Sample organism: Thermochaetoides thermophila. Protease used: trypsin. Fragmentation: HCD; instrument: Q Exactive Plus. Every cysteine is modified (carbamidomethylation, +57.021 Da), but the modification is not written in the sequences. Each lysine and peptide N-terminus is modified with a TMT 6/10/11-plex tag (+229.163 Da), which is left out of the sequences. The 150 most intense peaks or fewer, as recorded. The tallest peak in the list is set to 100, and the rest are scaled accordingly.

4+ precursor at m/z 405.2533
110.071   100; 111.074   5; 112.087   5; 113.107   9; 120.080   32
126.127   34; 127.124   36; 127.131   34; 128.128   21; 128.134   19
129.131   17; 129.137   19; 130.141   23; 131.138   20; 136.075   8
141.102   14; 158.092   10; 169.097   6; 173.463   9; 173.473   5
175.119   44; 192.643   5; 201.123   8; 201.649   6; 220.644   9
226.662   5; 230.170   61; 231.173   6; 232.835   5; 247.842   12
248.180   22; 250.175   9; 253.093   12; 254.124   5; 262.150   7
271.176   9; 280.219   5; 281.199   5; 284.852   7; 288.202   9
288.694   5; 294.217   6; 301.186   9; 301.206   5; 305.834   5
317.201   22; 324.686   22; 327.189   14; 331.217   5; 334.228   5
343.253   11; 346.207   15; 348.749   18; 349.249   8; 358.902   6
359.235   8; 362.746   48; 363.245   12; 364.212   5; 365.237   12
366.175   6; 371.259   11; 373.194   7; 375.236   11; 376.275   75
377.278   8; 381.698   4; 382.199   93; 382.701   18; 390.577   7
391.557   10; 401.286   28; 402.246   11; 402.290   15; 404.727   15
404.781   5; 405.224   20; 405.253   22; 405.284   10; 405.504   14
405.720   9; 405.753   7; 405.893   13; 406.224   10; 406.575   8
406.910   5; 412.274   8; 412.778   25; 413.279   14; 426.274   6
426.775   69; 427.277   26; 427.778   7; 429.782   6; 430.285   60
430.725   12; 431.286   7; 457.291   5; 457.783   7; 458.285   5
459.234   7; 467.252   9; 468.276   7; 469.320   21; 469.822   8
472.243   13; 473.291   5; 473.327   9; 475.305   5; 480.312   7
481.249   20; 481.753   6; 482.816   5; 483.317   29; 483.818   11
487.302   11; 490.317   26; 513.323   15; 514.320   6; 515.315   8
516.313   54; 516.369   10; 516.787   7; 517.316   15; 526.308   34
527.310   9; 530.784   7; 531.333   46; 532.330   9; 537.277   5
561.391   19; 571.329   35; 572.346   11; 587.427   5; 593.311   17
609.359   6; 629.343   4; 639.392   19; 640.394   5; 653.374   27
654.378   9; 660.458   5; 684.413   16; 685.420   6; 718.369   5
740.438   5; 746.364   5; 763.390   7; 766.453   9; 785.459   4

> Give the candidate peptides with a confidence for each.
KHQLHDILR
Conf.: 99%
Next best: none in contention

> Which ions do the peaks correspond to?
y1 at 175.12, y2 at 288.20, y3 at 401.29, y4 at 516.31, y5 at 653.37, y5²⁺ at 327.19, y6 at 766.45, b1 at 587.43, b1²⁺ at 294.22, b2²⁺ at 362.75, b3²⁺ at 426.78, b3³⁺ at 284.85, b4²⁺ at 483.32, b6²⁺ at 609.36, y1-NH3 at 158.09, y2-NH3 at 271.18, p⁴⁺ at 405.25, int LHD at 366.18, H immonium at 110.07, R-NH3 immonium at 112.09, whole tag at 230.17, reporter ion at 126.13, reporter ion at 127.12, reporter ion at 127.13, reporter ion at 128.13, reporter ion at 128.13, reporter ion at 129.13, reporter ion at 129.14, reporter ion at 130.14, reporter ion at 131.14, H immonium isotope at 111.07, whole tag isotope at 231.17, b2²⁺ isotope at 363.25, y3 isotope at 402.29, p⁴⁺ isotope at 405.50, p⁴⁺ 2nd isotope at 405.75, b3²⁺ isotope at 427.28, b3²⁺ 2nd isotope at 427.78, b4²⁺ isotope at 483.82, y4 isotope at 517.32, y5 isotope at 654.38

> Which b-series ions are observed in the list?
b1, b2, b3, b4 and b6.

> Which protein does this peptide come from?
dolichyl-phosphate beta-glucosyltransferase (CTHT_0032790, G0S5F6, Chaetomium thermophilum), residues 223 to 231.